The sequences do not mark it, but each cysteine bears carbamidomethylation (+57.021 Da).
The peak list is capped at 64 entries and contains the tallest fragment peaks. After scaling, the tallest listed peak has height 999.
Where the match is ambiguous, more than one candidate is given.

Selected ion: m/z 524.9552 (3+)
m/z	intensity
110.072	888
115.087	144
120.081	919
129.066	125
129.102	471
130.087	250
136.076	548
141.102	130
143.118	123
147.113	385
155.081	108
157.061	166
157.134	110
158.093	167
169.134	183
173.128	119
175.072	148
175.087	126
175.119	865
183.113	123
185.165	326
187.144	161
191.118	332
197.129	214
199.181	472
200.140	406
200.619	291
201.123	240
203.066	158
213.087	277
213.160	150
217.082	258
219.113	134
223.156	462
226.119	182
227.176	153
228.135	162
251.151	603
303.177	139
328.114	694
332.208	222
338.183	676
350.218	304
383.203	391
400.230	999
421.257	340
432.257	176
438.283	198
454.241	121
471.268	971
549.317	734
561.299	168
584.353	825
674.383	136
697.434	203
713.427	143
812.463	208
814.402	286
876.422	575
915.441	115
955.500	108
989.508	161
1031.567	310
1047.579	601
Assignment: HIVAQPDDLLAPGAR
Reliability: confident, 99%
Precursor error: +1.1 ppm
Explained intensity: 57%
Backbone bonds with an ion: 11 of 14
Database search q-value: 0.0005
Protein: Uncharacterized protein LOC118264555 isoform X1 (LOC118264555, A0A9R0CXR9)
Location: 126-140
Organism: Spodoptera frugiperda
Residues whose order the peaks leave open: H1-I2, P6-D7, G13-A14
Fragment annotation:
110.072	888	imm. H
115.087	144	n/a
120.081	919	n/a
129.066	125	internal GA
129.102	471	n/a
130.087	250	n/a
136.076	548	n/a
141.102	130	n/a
143.118	123	n/a
147.113	385	n/a
155.081	108	internal PG
157.061	166	n/a
157.134	110	n/a
158.093	167	y1-NH3
169.134	183	n/a
173.128	119	n/a
175.072	148	n/a
175.087	126	n/a
175.119	865	y1
183.113	123	n/a
185.165	326	internal IV-CO
187.144	161	n/a
191.118	332	n/a
197.129	214	n/a
199.181	472	internal LL-CO
200.140	406	n/a
200.619	291	y4^2+
201.123	240	n/a
203.066	158	n/a
213.087	277	internal PD
213.160	150	internal IV
217.082	258	n/a
219.113	134	n/a
223.156	462	a2
226.119	182	internal QP
227.176	153	internal LL
228.135	162	n/a
251.151	603	b2
303.177	139	y3
328.114	694	internal PDD
332.208	222	b3-H2O
338.183	676	n/a
350.218	304	b3
383.203	391	y4-NH3
400.230	999	y4
421.257	340	b4
432.257	176	n/a
438.283	198	n/a
454.241	121	y5-NH3
471.268	971	y5
549.317	734	b5
561.299	168	n/a
584.353	825	y6
674.383	136	n/a
697.434	203	y7
713.427	143	n/a
812.463	208	y8
814.402	286	n/a
876.422	575	b8
915.441	115	n/a
955.500	108	n/a
989.508	161	b9
1031.567	310	n/a
1047.579	601	n/a

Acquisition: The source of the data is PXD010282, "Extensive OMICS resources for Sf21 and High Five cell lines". Species listed for the study: Spodoptera frugiperda and Trichoplusia ni. Sample details: strain: Sf21; material: cells; extract: tryptic peptides, high pH reversed-phase prefractionated; method: MaxQuant Andromeda peak list, HCD FTMS. The proteins were cleaved with trypsin. Note that fragments of known charge are reported as if singly charged.